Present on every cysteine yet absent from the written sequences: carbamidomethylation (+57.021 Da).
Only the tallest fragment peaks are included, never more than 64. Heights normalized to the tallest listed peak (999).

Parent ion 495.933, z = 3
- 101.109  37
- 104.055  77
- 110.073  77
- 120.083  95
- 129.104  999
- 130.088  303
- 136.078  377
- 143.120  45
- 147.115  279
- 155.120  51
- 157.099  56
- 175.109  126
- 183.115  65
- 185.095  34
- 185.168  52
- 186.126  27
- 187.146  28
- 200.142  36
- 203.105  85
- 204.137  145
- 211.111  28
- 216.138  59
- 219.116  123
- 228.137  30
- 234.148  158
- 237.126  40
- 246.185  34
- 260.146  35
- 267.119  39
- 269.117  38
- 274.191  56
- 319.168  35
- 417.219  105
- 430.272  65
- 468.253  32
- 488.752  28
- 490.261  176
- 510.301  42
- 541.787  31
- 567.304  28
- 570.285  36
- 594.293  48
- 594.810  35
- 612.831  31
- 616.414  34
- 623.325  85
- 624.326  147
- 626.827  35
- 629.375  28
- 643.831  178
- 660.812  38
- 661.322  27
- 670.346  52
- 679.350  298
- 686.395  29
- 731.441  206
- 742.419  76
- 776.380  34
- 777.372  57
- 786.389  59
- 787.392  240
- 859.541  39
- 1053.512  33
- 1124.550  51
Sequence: KAGFTAERDYLSK
P(correct): 0.99
PTMs: none
Formula: C66H104N18O21
Monoisotopic mass: 1484.7623 Da
Intensity explained: 54%
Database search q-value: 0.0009
From protein: Histidine--tRNA ligase (hisS, A0A1D2L7L8)
Location: 354-366
Organism: Brochothrix thermosphacta
Measured neutral mass: 1484.777 Da
Peak annotations: 101.109 = a1+, 120.083 = imm F, 129.104 = y1-H2O+, 130.088 = y1-NH3+, 136.078 = imm Y, 147.115 = y1+, 183.115 = b2-NH3+, 200.142 = b2+, 216.138 = y2-H2O+, 234.148 = y2+, 488.752 = b9++, 490.261 = p-NH3+++, 510.301 = y4+, 541.787 = y9++, 570.285 = b10++, 626.827 = b11++, 643.831 = y11++, 670.346 = b12++, 679.350 = y12++

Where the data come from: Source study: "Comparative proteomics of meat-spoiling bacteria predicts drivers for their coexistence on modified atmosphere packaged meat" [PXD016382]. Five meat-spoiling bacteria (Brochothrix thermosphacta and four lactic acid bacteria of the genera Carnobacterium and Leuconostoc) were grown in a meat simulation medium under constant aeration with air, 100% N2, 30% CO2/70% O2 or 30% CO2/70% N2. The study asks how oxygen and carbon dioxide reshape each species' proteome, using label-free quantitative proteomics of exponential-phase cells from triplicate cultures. Recorded for this sample: material: bacterial cells; medium: meat simulation medium; time: exponential growth phase. Digested with trypsin. Measured on Q Exactive HF-X (HCD).